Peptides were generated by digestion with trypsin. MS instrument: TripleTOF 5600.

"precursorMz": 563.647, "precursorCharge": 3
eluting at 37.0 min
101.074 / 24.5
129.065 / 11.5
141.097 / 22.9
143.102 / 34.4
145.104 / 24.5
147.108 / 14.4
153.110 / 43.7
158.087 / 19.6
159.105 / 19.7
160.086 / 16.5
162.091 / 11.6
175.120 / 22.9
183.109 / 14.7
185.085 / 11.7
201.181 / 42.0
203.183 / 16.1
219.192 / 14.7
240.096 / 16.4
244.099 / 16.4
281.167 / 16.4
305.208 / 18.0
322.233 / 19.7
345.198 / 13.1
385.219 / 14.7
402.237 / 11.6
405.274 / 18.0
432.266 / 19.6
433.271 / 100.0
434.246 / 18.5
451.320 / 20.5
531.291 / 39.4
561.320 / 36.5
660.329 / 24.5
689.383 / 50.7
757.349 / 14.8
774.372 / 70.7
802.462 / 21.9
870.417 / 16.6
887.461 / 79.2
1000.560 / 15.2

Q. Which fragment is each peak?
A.
  175.12 y1 +R
  531.29 y4 +ENL
  660.33 y5 +E
  774.37 y6 +N
  887.46 y7 +L
  1000.56 y8 +L
  433.27 b1 +(itraq8)-Q
  561.32 b2 +Q
  689.38 b3 +Q
  802.46 b4 +L
  385.22 y3-17
  757.35 y6-17
  870.42 y7-17
  405.27 a1

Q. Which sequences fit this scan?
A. {"(itraq8)-QQQLLNEENLR": 0.99}

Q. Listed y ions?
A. y1, y4, y5, y6, y7 and y8.

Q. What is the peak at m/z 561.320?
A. Peak m/z 561.320 -> b2: the first 2 residues (QQ), charge 1+.

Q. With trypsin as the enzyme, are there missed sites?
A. No site was missed.